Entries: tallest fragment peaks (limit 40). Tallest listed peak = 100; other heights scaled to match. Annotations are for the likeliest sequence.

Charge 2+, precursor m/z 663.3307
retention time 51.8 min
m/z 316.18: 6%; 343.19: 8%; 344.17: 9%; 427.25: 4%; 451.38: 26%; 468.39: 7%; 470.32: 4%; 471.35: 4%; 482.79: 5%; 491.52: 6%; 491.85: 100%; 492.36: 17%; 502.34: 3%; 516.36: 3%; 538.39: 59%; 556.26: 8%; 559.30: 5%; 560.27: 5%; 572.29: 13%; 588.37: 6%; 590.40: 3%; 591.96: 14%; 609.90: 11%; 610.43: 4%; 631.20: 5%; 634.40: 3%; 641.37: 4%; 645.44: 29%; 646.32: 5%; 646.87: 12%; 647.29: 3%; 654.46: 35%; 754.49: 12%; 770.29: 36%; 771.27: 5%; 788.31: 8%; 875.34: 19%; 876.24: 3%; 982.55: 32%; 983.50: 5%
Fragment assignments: 451.38 -> y1 | 538.39 -> y2 | 754.49 -> y4 | 982.55 -> y6 | 491.85 -> y6^2 | 556.26 -> y7^2 | 591.96 -> y8^2 | 344.17 -> b3 | 572.29 -> b5 | 788.31 -> b7 | 875.34 -> b8 | 641.37 -> b6-18 | 770.29 -> b7-18 | 316.18 -> a3 | 654.46 -> p-18^2 | 771.27 -> b7-18 M+1 | 876.24 -> b8 M+1 | 983.50 -> y6 M+1
Best hit: [+42.0106]-TAEPMSESK[+304.2071] (confident)
Chemical formula: C49[13C]7H93N11[15N]2O21S | Calculated monoisotopic mass: 1324.6505 Da | Error: -2.8 ppm | Cleavages seen: 6 of 8 | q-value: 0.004 | Neutral mass: 1324.647 Da

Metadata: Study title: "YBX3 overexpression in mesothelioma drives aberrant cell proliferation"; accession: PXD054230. The sample material stems from Homo sapiens. Conditions of this sample: material: cultured cells; extract: OOPS interface (RNA-bound proteins); mixed conditions: mesothelioma patient-derived cell lines 7T, 8T, 13T and healthy primary control cells. Protein digestion was performed with trypsin. For these measurements the instrument was Orbitrap Fusion Lumos and fragmentation was done by CID. Fragments were measured at unit resolution, so match them within 0.5 m/z.